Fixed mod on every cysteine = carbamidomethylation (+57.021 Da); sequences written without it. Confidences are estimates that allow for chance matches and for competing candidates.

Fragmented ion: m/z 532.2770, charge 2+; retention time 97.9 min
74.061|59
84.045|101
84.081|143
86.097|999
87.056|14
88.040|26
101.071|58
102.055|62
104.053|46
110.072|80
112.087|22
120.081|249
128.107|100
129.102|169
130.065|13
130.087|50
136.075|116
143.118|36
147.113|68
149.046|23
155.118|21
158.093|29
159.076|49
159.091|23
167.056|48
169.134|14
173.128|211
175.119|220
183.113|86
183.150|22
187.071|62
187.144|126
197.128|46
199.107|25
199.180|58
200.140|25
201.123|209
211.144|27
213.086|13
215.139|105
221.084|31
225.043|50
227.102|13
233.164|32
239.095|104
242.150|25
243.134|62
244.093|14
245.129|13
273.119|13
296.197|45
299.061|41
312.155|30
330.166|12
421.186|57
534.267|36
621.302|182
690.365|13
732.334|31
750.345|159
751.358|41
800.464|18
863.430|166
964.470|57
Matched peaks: 175.119 -> y1 +R, 421.186 -> y3 +MD, 534.267 -> y4 +L, 621.302 -> y5 +S, 750.345 -> y6 +E, 863.430 -> y7 +L, 964.470 -> y8 +T, 201.123 -> b2 +VT, 158.093 -> y1-NH3, 273.119 -> y2-NH3, 732.334 -> y6-H2O, 183.113 -> b2-H2O, 296.197 -> b3-H2O, 173.128 -> a2, 187.144 -> TL-CO internal, 197.128 -> TL-H2O internal, 215.139 -> TL internal, 243.134 -> LE internal, 312.155 -> LES-H2O internal, 330.166 -> LES internal, 74.061 -> imm. T, 84.045 -> imm. E-H2O, 86.097 -> imm. L/I, 88.040 -> imm. D, 102.055 -> imm. E, 104.053 -> imm. M, 112.087 -> imm. R-NH3
Candidate: VTLESLMDR (prob. 99%)
Modifications: none
Formula: C44H78N12O16S
Monoisotopic mass: 1062.5379 Da
Precursor mass error: +1.4 ppm
Observed mass: 1062.539 Da
Order not shown by the fragments: M7-D8

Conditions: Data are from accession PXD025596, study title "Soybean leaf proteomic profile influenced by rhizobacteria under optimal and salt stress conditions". The sample was sourced from Glycine max. Soybean seeds were inoculated with the rhizobacteria Rhizobium sp. SL42, Hydrogenophaga sp. SL48, or both, with or without Bradyrhizobium japonicum, and grown under optimal or 150 mM NaCl conditions. Leaf proteomes were compared between inoculated and control plants to study growth promotion and salt stress responses. Recorded for this sample: material: leaf; setting: growth chamber, vermiculite; time: 28 days after planting. Proteins were cut into peptides with trypsin. Instrument of acquisition: Q Exactive HF.